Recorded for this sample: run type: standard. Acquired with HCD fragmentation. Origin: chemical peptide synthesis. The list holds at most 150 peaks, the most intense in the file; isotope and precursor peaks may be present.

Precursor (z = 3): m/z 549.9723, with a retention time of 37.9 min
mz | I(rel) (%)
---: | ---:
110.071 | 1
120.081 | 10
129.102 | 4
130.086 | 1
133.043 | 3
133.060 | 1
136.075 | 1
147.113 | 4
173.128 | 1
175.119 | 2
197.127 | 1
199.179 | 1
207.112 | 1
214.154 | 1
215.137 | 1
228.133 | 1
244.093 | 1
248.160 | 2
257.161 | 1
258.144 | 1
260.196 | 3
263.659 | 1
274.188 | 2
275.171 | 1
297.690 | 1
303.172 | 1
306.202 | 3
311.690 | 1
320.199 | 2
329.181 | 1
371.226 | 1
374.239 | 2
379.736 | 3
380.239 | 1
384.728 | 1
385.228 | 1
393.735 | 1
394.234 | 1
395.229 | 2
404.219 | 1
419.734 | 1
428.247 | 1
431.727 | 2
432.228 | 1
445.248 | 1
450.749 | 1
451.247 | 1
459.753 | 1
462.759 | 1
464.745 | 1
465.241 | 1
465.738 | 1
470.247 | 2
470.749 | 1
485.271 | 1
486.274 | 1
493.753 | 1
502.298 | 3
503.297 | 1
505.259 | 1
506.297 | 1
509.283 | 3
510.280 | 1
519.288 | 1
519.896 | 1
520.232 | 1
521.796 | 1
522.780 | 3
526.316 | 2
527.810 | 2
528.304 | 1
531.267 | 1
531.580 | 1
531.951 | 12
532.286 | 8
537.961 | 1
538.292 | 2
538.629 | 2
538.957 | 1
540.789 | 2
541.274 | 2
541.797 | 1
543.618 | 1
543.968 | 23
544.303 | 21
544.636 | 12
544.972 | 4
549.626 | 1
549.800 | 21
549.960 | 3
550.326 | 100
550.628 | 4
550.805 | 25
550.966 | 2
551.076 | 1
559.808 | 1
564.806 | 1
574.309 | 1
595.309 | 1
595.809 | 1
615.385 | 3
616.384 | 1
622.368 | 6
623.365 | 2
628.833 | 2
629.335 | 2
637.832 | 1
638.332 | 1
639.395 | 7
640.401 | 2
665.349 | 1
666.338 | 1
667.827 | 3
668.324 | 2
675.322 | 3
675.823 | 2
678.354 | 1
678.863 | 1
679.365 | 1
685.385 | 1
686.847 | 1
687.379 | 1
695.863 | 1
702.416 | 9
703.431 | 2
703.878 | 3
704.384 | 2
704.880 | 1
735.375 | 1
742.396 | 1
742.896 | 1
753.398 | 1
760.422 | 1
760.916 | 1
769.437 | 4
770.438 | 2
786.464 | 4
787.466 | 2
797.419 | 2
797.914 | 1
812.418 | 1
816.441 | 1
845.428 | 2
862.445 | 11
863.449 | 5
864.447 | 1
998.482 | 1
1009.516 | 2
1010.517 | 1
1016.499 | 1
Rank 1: QLRQLFC(+57.02)SLQVQK (confidence 0.99)
Elemental formula: C72H122N22O20S | Mass error: +1.5 ppm | Intensity explained: 42% | Backbone bonds with an ion: 11 of 12 | Measured neutral mass: 1646.895 Da
Fragment ions: {"147.113": "y1", "275.171": "y2", "374.239": "y3", "502.298": "y4", "615.385": "y5", "702.416": "y6", "862.445": "y7", "431.727": "y7^2", "1009.516": "y8", "505.259": "y8^2", "703.878": "y11^2", "760.422": "y12^2", "526.316": "b4", "263.659": "b4^2", "639.395": "b5", "320.199": "b5^2", "786.464": "b6", "393.735": "b6^2", "637.832": "b10^2", "687.379": "b11^2", "129.102": "y1-H2O", "130.086": "y1-NH3", "257.161": "y2-H2O", "258.144": "y2-NH3", "485.271": "y4-NH3", "685.385": "y6-NH3", "845.428": "y7-NH3", "509.283": "b4-NH3", "622.368": "b5-NH3", "311.690": "b5-NH3^2", "769.437": "b6-NH3", "384.728": "b6-H2O^2", "464.745": "b7-H2O^2", "465.241": "b7-NH3^2", "1016.499": "b8-NH3", "564.806": "b9-H2O^2", "628.833": "b10-H2O^2", "678.863": "b11-NH3^2", "742.396": "b12-H2O^2", "214.154": "a2", "543.968": "precursor-H2O^3", "228.133": "internal QV", "329.181": "internal SLQ", "120.081": "imm. F", "133.043": "imm. C(cam)", "394.234": "b6^2 iso1", "432.228": "y7^2 iso1", "486.274": "y4-NH3 iso1", "503.297": "y4 iso1", "544.303": "precursor-H2O^3 iso1", "544.636": "precursor-H2O^3 iso2", "544.972": "precursor-H2O^3 iso3", "616.384": "y5 iso1", "623.365": "b5-NH3 iso1", "629.335": "b10-H2O^2 iso1", "638.332": "b10^2 iso1", "640.401": "b5 iso1", "679.365": "b11-NH3^2 iso1", "704.384": "y11^2 iso1", "704.880": "y11^2 iso2", "742.896": "b12-H2O^2 iso1", "770.438": "b6-NH3 iso1", "787.466": "b6 iso1", "863.449": "y7 iso1", "864.447": "y7 iso2", "1010.517": "y8 iso1"}